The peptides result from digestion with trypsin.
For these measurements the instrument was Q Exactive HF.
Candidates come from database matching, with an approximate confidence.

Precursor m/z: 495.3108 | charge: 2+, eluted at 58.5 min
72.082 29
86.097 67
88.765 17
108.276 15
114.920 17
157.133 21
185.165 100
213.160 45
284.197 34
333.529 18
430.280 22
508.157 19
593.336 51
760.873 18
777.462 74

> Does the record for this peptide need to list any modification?
No modification to report.

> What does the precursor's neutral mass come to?
988.607 Da, i.e. (m/z − 1.00728) × 2.

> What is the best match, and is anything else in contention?
LVALYLAAR (0.99)

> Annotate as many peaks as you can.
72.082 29 immonium V
86.097 67 immonium L/I
88.765 17 ?
108.276 15 ?
114.920 17 ?
157.133 21 ?
185.165 100 a2
213.160 45 b2
284.197 34 b3
333.529 18 ?
430.280 22 y4
508.157 19 ?
593.336 51 y5
760.873 18 ?
777.462 74 y7

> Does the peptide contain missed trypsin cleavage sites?
None present.

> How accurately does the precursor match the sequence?
The calculated m/z is 495.3108, so the error is +0.1 ppm.